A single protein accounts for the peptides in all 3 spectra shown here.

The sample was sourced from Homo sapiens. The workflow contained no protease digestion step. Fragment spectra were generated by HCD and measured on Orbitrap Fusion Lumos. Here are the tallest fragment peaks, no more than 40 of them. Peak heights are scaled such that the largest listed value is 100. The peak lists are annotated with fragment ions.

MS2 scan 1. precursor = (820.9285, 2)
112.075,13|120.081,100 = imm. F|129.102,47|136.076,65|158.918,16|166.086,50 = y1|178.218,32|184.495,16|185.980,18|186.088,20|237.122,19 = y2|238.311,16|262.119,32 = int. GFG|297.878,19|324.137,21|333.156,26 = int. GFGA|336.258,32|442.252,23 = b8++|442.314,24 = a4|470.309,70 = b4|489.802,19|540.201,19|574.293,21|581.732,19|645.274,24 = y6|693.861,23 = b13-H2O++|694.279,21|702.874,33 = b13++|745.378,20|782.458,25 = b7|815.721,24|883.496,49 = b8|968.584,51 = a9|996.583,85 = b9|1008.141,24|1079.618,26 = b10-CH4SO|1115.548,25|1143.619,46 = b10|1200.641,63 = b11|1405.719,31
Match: VRTLPTNTLM[+15.9949]GFGAF
Confidence in the match: high, 99%

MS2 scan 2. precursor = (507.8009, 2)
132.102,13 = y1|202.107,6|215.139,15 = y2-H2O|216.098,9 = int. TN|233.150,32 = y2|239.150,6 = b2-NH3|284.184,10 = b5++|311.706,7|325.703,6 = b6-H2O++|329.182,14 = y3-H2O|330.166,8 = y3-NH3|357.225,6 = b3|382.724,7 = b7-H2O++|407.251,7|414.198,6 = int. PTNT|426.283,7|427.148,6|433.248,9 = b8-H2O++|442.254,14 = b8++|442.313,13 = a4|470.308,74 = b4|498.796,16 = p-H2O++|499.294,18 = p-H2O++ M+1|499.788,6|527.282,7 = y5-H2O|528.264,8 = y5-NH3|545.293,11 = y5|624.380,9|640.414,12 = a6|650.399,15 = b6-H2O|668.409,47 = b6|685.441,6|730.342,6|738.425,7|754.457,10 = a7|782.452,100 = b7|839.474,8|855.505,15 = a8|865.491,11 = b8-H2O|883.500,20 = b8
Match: VRTLPTNTL
Confidence in the match: high, 99%

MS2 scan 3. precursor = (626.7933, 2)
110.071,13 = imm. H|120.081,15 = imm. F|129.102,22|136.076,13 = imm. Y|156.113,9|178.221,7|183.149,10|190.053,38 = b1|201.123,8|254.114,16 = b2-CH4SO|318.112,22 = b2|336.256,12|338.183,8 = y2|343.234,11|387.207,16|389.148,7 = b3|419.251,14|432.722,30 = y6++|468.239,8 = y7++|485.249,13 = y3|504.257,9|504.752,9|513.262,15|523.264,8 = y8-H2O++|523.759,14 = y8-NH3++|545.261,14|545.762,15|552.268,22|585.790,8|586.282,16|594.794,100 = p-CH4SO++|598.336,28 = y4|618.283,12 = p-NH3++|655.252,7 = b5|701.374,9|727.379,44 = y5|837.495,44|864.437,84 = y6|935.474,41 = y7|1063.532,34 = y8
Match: [+42.0106]-M[+15.9949]QAHELFRY
Confidence in the match: high, 99%

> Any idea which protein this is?
Long-chain-fatty-acid--CoA ligase 1 (ACSL1, P33121).

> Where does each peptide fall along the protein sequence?
MQAHELFRY (1-9), VRTLPTNTL (22-30), VRTLPTNTLMGFGAF (22-36).

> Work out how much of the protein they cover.
The sequence coverage is 24 of 698 residues, equal to 3%.